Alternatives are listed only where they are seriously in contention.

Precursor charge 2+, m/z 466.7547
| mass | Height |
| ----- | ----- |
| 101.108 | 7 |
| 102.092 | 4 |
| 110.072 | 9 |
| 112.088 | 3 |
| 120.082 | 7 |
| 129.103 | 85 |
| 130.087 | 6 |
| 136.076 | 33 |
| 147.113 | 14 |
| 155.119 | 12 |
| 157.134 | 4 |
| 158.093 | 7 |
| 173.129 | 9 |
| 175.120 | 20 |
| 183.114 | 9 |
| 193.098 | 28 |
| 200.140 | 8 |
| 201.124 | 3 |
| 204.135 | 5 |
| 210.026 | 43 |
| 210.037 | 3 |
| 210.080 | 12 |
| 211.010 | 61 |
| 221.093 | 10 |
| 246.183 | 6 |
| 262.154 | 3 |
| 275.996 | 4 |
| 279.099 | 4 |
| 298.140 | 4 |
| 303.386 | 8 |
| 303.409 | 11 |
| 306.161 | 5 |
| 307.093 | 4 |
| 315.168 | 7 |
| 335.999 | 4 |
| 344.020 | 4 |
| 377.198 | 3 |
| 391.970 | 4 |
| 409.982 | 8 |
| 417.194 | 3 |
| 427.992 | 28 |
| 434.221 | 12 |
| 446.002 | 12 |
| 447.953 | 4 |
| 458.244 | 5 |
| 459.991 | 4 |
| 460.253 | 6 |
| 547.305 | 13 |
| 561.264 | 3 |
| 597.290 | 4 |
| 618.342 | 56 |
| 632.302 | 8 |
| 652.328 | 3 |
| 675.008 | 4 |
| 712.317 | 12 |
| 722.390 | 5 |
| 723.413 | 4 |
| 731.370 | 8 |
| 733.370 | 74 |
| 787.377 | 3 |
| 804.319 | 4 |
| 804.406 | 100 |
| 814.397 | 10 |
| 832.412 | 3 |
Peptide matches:
1) KADALQMR (99%)
PTMs: none; Chemical formula: C38H69N13O12S; Bonds covered: 7 of 7; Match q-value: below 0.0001; Observed mass: 931.495 Da; Order not fixed by the main ion series: none
Assignments:
- y7+, 804.41
- y6+, 733.37
- y5+, 618.34
- y1+, 175.12
- y4+, 547.31
- y3+, 434.22
- b2-NH3+, 183.11
- b2+, 200.14
- y1-NH3+, 158.09
- a1+, 101.11
- b3+, 315.17
- parent-NH3++, 458.24
- y2+, 306.16
- b3-NH3+, 298.14
- immonium R-NH3, 112.09
- y3-NH3+, 417.19
- y7-NH3+, 787.38

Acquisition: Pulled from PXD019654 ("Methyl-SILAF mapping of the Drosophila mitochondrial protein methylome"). The sample was obtained from Drosophila melanogaster. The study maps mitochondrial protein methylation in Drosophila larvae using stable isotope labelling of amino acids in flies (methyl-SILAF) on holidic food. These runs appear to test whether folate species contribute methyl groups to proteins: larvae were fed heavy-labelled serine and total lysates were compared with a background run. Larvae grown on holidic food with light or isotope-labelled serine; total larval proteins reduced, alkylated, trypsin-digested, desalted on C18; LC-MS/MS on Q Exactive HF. The sample was digested using trypsin. Which fragmentation method? HCD.